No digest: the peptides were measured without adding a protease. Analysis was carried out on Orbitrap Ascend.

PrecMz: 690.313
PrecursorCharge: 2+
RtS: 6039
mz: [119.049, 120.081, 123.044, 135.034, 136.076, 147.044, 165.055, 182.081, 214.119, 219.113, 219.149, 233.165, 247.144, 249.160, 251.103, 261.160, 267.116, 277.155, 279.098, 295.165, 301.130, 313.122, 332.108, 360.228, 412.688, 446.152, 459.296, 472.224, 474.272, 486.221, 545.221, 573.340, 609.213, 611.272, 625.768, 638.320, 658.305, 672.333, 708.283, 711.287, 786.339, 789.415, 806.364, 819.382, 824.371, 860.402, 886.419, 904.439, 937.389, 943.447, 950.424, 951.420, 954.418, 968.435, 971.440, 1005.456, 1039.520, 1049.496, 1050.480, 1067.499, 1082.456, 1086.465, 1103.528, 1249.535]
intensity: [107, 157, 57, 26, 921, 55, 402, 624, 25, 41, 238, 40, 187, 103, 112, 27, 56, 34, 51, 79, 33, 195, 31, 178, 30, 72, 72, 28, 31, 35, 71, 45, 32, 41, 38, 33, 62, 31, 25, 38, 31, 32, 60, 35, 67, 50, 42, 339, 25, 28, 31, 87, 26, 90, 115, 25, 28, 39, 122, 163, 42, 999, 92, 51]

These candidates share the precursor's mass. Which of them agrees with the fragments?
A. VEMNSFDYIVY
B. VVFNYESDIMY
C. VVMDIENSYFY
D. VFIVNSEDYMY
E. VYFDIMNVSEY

VFIVNSEDYMY, choice D. Matching b and y ions: 3 for A, 4 for B, 1 for C, 9 for D and 3 for E.

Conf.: secure
Peaks accounted for: 120.081 [imm(F)]; 136.076 [imm(Y)]; 182.081 [y1]; 214.119 [internal VN]; 219.149 [a2]; 233.165 [internal FI-CO]; 247.144 [b2]; 251.103 [internal DY-CO]; 261.160 [internal FI]; 279.098 [internal DY]; 313.122 [y2]; 332.108 [internal SED]; 360.228 [b3]; 446.152 [internal NSED]; 459.296 [b4]; 474.272 [internal FIVN]; 573.340 [b5]; 789.415 [b7]; 904.439 [b8]; 1049.496 [b9-H2O]; 1050.480 [b9-NH3]; 1067.499 [b9]
Likely interfering peptide: YHEHGSLFDYL, 2+, precursor 690.82. Ions: 295.165 [y2]; 301.130 [b2]; 711.287 [b6]; 824.371 [b7]; 971.440 [b8]; 1086.465 [b9]; 1249.535 [b10]